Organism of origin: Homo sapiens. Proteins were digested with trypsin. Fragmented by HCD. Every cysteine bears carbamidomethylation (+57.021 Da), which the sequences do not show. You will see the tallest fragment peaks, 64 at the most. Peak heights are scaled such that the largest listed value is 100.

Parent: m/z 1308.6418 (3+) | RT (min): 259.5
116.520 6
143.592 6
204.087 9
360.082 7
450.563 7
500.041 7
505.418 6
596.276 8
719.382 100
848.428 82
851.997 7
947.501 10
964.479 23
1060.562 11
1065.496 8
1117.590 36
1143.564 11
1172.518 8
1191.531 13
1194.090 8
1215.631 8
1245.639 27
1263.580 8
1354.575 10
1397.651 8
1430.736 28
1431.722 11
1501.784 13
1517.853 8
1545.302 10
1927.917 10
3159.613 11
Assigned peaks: 719.382 (y6), 848.428 (y7), 947.501 (y8), 1060.562 (y9), 1117.590 (y10), 1245.639 (y11), 1430.736 (y13), 1501.784 (y14), 964.479 (y18^2), 1065.496 (y20^2), 1143.564 (y22^2), 1191.531 (b12)
Potential peptides:
1) ALCGFTEAAAQAAYLVGVSDPNSQAGQQGLVEPTQFAR at M+1: good
PTMs: only the fixed ones | Chemical formula: C170H264N48O57S | Cleavages seen: 12 of 37 | Neutral mass: 3922.904 Da (M+1 peak)